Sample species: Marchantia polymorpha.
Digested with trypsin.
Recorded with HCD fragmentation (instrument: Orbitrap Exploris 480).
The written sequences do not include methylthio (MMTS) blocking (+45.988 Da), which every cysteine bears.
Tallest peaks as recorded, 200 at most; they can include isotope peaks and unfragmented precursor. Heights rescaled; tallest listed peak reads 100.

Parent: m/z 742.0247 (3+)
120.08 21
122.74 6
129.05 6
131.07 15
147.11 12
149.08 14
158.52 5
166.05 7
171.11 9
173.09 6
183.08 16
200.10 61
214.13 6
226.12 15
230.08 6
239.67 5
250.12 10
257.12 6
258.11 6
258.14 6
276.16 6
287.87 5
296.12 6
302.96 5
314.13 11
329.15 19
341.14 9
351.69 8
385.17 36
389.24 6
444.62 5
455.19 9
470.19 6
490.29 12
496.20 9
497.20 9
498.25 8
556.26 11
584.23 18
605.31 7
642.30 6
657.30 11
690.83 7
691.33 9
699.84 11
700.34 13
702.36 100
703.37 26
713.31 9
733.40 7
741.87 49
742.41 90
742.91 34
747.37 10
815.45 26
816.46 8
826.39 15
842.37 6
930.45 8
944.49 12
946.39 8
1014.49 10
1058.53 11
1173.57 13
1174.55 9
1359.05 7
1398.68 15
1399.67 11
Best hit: AQEPTADLPQDNEIPDTLEK, 50%; alternatively AQEPTADLPQDNELPDTLEK, 50%
Ions assigned for the first candidate: 147.11 (y1) | 276.16 (y2) | 389.24 (y3) | 490.29 (y4) | 605.31 (y5) | 702.36 (y6) | 351.69 (y6(2+)) | 815.45 (y7) | 944.49 (y8) | 1058.53 (y9) | 1173.57 (y10) | 1398.68 (y12) | 699.84 (y12(2+)) | 200.10 (b2) | 329.15 (b3) | 713.31 (b7) | 826.39 (b8) | 258.14 (y2-18) | 642.30 (y11-18(2+)) | 690.83 (y12-18(2+)) | 691.33 (y12-17(2+)) | 183.08 (b2-17) | 173.09 (TA internal) | 226.12 (PQ internal) | 230.08 (DN internal) | 258.11 (QE internal) | 296.12 (PDT-18 internal) | 314.13 (PDT internal) | 341.14 (PQD internal) | 385.17 (PTAD internal) | 455.19 (PQDN internal) | 498.25 (PTADL internal) | 556.26 (PDTLE internal) | 584.23 (PQDNE internal) | 700.34 (y12(2+)+i) | 703.37 (y6+i) | 816.46 (y7+i) | 1399.67 (y12+i)